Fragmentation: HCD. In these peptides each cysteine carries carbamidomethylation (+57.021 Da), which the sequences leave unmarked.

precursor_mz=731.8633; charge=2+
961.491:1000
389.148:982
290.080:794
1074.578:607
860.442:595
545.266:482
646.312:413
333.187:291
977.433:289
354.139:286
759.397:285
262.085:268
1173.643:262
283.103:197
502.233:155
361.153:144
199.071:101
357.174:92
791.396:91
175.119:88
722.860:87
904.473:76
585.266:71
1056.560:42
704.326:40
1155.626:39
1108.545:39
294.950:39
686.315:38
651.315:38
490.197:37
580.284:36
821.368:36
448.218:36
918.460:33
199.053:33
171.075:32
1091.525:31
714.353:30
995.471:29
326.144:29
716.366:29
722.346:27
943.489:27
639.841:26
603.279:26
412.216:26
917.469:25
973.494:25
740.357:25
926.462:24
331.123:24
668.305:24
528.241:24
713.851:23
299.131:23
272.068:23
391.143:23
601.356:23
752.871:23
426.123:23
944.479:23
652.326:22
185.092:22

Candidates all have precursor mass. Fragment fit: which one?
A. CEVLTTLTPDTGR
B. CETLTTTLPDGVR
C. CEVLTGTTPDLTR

Option A. Series b and y, matched ions: 16 for A, 3 for B and 9 for C.

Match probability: 99%
Peak labels: y1 (175.12); a2 (262.09); b2-H2O (272.07); b2 (290.08); y3 (333.19); a3 (361.15); b3 (389.15); y4 (448.22); b4 (502.23); y5-NH3 (528.24); y5 (545.27); b5-H2O (585.27); b5 (603.28); y6 (646.31); b6-H2O (686.32); b6 (704.33); precursor-H2O 2+ (722.86); y7 (759.40); y8 (860.44); b8 (918.46); y9-H2O (943.49); y9 (961.49); y10-H2O (1056.56); y10 (1074.58); y11-H2O (1155.63); y11 (1173.64)